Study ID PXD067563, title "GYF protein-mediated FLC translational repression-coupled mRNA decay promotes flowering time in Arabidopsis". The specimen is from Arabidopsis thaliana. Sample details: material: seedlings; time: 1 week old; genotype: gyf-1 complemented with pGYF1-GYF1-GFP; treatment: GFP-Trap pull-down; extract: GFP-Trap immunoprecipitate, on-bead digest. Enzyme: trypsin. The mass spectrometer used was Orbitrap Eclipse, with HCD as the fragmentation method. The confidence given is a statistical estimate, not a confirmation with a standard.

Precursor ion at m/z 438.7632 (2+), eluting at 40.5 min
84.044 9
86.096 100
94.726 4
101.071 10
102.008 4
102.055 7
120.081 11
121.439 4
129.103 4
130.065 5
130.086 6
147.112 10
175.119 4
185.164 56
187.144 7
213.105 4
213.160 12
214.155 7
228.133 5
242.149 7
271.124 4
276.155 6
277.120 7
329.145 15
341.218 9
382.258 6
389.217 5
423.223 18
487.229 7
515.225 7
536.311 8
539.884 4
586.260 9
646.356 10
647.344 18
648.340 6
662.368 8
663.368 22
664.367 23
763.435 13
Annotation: 147.11 (y1) | 276.16 (y2) | 423.22 (y3) | 536.31 (y4) | 664.37 (y5) | 763.44 (y6) | 213.16 (b2) | 341.22 (b3) | 129.10 (y1-H2O) | 130.09 (y1-NH3) | 646.36 (y5-H2O) | 647.34 (y5-NH3) | 185.16 (a2) | 214.16 (int(QL-CO)) | 228.13 (int(VQ)) | 242.15 (int(QL)) | 277.12 (int(FE)) | 389.22 (int(QLF)) | 84.04 (imm. E-H2O) | 86.10 (imm. L/I) | 101.07 (imm. Q) | 102.06 (imm. E) | 120.08 (imm. F)
First choice: IVQLFEK
Reliability: 50%
Other possibilities: LVQLFEK 50%
Measured neutral mass: 875.512 Da